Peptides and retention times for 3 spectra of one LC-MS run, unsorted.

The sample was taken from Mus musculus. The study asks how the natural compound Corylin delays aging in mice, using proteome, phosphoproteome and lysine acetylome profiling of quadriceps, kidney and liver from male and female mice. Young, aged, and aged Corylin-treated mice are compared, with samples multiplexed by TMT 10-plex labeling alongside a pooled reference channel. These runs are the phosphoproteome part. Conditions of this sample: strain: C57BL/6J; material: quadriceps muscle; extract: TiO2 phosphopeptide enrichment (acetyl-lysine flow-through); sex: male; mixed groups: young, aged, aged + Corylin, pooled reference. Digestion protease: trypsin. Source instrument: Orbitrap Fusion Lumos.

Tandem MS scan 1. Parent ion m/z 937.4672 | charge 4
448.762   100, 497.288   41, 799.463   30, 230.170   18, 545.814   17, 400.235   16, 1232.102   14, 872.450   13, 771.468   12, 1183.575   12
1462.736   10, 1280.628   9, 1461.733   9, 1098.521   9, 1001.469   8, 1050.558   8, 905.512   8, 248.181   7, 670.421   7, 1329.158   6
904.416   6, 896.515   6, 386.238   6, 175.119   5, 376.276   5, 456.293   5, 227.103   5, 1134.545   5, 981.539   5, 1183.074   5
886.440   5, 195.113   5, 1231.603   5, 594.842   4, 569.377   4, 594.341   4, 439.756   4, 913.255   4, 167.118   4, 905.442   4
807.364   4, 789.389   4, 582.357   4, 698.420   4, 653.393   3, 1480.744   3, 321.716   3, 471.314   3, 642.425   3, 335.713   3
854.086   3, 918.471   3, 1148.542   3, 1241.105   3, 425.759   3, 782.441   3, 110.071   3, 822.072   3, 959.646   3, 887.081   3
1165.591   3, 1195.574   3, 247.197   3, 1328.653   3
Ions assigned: y1 +R (175.119) | y4 +PLA (456.293) | y5 +L (569.377) | y6 +E (698.420) | y9 +GPE (981.539) | y10 +S[Phospho] (1148.542) | b5 (670.421) | b5(2+) (335.713) | b6 +E (799.463) | b6(2+) (400.235) | b7 +P (896.515) | b7(2+) (448.762) | b8(2+) +P (497.288) | b9(2+) +P (545.814) | b10(2+) +P (594.341) | y10-H3PO4 (1050.558) | y11-H3PO4 (1165.591) | y14-H3PO4 (1461.733) | y21-H3PO4(2+) (1134.545) | y22-H3PO4(2+) (1183.074) | y23-H3PO4(2+) (1231.603) | y25-H3PO4(2+) (1328.653) | b4-NH3 (582.357) | b5-NH3 (653.393) | b6-NH3 (782.441) | b7-H2O(2+) (439.756) | a5 (642.425) | a6 (771.468) | int. PP-CO (167.118) | int. PP (195.113) | int. EP (227.103) | cleaved tag (230.170) | b10(2+) 13C (594.842) | y22-H3PO4(2+) 13C (1183.575) | y25-H3PO4(2+) 13C (1329.158) | y14-H3PO4 13C (1462.736)
Candidate sequences:
#1 [TMT6plex]-RAAAAEPPPPPPPPPREDDPAQDS[Phospho]GPEELPLAR | 99%
Elution time: 46.8 minutes

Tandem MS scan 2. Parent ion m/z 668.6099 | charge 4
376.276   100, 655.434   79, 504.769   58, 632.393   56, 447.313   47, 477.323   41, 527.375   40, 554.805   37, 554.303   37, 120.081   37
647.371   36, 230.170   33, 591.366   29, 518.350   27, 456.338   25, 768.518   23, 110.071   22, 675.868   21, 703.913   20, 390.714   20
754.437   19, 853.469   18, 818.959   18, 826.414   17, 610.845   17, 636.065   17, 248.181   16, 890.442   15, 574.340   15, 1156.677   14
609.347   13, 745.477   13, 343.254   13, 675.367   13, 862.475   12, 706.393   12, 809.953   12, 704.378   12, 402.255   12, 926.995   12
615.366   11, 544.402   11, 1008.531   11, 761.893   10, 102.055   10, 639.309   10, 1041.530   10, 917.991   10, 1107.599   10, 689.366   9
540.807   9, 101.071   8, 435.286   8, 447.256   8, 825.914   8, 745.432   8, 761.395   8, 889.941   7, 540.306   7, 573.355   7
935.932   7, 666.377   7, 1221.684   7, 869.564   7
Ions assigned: y1 +K[TMT6plex] (376.276) | y7(2+) (540.306) | b1 +[TMT6plex]-L (343.254) | b4 +GEH (666.377) | b5(2+) +N (390.714) | b6(2+) +I (447.256) | b7 +D (1008.531) | b7(2+) (504.769) | b8 +V (1107.599) | b8(2+) (554.303) | b9(2+) +L (610.845) | b10(2+) +E (675.367) | immonium Q (101.071) | immonium E (102.055) | immonium H (110.071) | immonium F (120.081) | cleaved tag (230.170) | y7(2+) 13C (540.807) | b8(2+) 13C (554.805)
Candidate sequences:
#1 [TMT6plex]-LGEHNIDVLEGGEQFIDAEK[TMT6plex] | 90%
Likely co-fragmented peptide: [TMT6plex]-ILAQITGTEHLTESENDNTK[TMT6plex] (4+, m/z 668.86): b2 (456.338) | y2 (477.323) | b3 (527.375) | y3 (591.366) | b4 (655.434) | y4 (706.393) | b5 (768.518) | b6 (869.564) | b9 (1156.677)
Elution time: 64.5 minutes

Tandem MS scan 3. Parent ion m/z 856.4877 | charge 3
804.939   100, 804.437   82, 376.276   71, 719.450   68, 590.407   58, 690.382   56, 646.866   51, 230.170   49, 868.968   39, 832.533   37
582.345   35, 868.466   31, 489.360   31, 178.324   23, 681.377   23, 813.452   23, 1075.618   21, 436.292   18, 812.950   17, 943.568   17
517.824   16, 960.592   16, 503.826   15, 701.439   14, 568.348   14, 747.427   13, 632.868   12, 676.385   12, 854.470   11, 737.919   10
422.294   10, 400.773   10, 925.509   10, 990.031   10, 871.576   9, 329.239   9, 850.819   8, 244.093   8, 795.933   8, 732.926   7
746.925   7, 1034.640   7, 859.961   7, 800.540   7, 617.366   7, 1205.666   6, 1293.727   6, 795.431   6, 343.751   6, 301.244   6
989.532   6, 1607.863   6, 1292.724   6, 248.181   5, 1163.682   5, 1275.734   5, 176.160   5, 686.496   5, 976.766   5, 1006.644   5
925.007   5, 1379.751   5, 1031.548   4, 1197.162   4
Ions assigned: y1 +K[TMT6plex] (376.276) | y2 +L (489.360) | y3 +T (590.407) | y4 +E (719.450) | y5 +L (832.533) | y6 +Q (960.592) | y7 +D (1075.618) | y9 +SL (1275.734) | b1 +[TMT6plex]-V (329.239) | b2 +K[TMT6plex] (686.496) | b2(2+) (343.751) | b3 +N (800.540) | b3(2+) (400.773) | b4 +A (871.576) | b4(2+) (436.292) | b5 +Y (1034.640) | b5(2+) (517.824) | b6 +E (1163.682) | b6(2+) (582.345) | b7 +E (1292.724) | b7(2+) (646.866) | b8 +S (1379.751) | b8(2+) (690.382) | b9(2+) +L (746.925) | b10 +D (1607.863) | b10(2+) (804.437) | b11(2+) +Q (868.466) | b12(2+) +L (925.007) | b13(2+) +E (989.532) | y4-H2O (701.439) | y6-NH3 (943.568) | b8-H2O(2+) (681.377) | b9-H2O(2+) (737.919) | b10-H2O(2+) (795.431) | b11-NH3(2+) (859.961) | b14-NH3(2+) (1031.548) | a1 (301.244) | a5 (1006.644) | precursor-NH3(3+) (850.819) | int. DQ (244.093) | cleaved tag (230.170) | b10-H2O(2+) 13C (795.933) | b10(2+) 13C (804.939) | b11(2+) 13C (868.968) | b12(2+) 13C (925.509) | b13(2+) 13C (990.031) | b7 13C (1293.727)
Candidate sequences:
#1 [TMT6plex]-VK[TMT6plex]NAYEESLDQLETLK[TMT6plex] | 99%
Elution time: 69.5 minutes